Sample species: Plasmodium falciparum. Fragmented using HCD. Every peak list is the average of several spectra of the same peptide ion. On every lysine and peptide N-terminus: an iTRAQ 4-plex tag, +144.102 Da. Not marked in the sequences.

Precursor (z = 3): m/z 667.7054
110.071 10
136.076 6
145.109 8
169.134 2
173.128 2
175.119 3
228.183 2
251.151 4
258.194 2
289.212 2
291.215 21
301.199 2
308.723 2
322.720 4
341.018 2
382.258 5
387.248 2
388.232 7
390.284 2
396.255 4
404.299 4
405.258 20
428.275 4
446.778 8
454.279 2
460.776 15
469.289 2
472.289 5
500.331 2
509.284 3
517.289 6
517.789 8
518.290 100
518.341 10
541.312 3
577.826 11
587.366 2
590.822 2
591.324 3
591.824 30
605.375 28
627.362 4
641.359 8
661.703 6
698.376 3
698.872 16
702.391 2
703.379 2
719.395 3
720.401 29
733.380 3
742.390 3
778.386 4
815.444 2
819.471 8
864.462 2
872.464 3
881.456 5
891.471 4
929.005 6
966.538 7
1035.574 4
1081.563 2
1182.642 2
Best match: INKFEDFVDSLNK, probability 99%
Calculated monoisotopic mass: 2000.0944 Da
Bond coverage: 12 of 12
Peak annotations: 145.109: whole tag, 258.194: b1, 291.215: y1, 322.720: b3++, 387.248: b4-H2O++, 388.232: y2-NH3, 396.255: b4++, 405.258: y2, 460.776: b5++, 500.331: y3-H2O, 509.284: b6-H2O++, 518.290: b6++, 518.341: y3, 587.366: y4-H2O, 591.824: b7++, 605.375: y4, 641.359: b8++, 661.703: precursor-H2O+++, 698.872: b9++, 702.391: y5-H2O, 703.379: y5-NH3, 720.401: y5, 733.380: b10-H2O++, 742.390: b10++, 815.444: y11++, 819.471: y6, 872.464: y12++, 966.538: y7, 1035.574: b6, 1081.563: y8, 1182.642: b7